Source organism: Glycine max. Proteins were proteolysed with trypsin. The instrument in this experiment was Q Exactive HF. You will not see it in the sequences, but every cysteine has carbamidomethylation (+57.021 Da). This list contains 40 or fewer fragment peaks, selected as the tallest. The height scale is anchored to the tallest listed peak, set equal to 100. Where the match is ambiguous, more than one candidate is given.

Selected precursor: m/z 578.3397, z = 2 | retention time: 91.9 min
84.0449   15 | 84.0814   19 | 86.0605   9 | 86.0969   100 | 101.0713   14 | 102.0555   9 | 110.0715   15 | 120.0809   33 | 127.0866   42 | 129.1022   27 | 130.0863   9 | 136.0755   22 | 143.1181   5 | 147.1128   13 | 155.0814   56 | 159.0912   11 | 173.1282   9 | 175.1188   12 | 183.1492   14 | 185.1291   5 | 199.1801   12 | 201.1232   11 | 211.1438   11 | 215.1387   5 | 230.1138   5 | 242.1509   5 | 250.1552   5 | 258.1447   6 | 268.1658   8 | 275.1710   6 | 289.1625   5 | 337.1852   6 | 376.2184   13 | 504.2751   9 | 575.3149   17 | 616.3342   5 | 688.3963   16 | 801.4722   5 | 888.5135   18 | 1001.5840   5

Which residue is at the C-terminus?
The residue is lysine (K).

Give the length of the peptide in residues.
A total of 11 residues.

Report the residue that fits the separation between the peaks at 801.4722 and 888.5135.
The difference is 87.0413, which corresponds to serine (S), residue mass 87.0320.

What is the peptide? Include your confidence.
GPLSLLAQTQK - 99%

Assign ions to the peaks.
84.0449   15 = imm(Q-NH3) | 84.0814   19 = imm(K-NH3) | 86.0605   9 = ? | 86.0969   100 = imm(L/I) | 101.0713   14 = imm(Q) | 102.0555   9 = ? | 110.0715   15 = ? | 120.0809   33 = ? | 127.0866   42 = a2 | 129.1022   27 = y1-H2O | 130.0863   9 = y1-NH3 | 136.0755   22 = ? | 143.1181   5 = ? | 147.1128   13 = y1 | 155.0814   56 = b2 | 159.0912   11 = ? | 173.1282   9 = internal LS-CO | 175.1188   12 = ? | 183.1492   14 = internal PL-CO | 185.1291   5 = internal LA | 199.1801   12 = ? | 201.1232   11 = internal LS | 211.1438   11 = internal PL | 215.1387   5 = ? | 230.1138   5 = internal QT | 242.1509   5 = ? | 250.1552   5 = b3-H2O | 258.1447   6 = y2-NH3 | 268.1658   8 = b3 | 275.1710   6 = y2 | 289.1625   5 = ? | 337.1852   6 = b4-H2O | 376.2184   13 = y3 | 504.2751   9 = y4 | 575.3149   17 = y5 | 616.3342   5 = ? | 688.3963   16 = y6 | 801.4722   5 = y7 | 888.5135   18 = y8 | 1001.5840   5 = ?

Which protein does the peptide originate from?
Peptidase A1 domain-containing protein (LOC100819698, C6TC36), residues 223 to 233 (other genes whose proteins hold it: 1).

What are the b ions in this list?
b2 and b3.

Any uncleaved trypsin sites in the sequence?
The peptide contains none.